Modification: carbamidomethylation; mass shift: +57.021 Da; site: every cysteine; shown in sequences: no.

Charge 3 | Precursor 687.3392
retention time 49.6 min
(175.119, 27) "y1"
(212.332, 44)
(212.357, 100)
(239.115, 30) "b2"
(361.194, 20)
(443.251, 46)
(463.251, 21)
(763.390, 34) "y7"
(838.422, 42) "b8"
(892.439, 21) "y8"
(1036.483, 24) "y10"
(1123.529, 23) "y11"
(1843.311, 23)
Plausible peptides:
1. THTGVWVGVSGSETSEALSR, highly likely
Formula: C87H138N26O32
Monoisotopic mass: 2058.9970 Da
Error: -0.6 ppm
Source protein: Fatty acid synthase (FASN, P49327)
Organism: Homo sapiens
Measured neutral mass: 2058.996 Da
Termini: one end was not made by the enzyme
Residues whose order the peaks leave open: T1-H2, T3-G8, G11-S12, T14-S19

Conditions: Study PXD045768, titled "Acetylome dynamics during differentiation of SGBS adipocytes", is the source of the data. Species: Homo sapiens. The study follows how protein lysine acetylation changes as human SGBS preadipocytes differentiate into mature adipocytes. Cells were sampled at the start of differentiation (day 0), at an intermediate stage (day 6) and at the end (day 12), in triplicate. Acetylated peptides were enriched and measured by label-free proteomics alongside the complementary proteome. Sample details: strain: SGBS; material: differentiating adipocytes (cells); treatment: adipogenic differentiation; extract: acetyl-lysine immunoaffinity enriched peptides. Protein cleavage by trypsin. Mass spectrometer used: Q Exactive HF.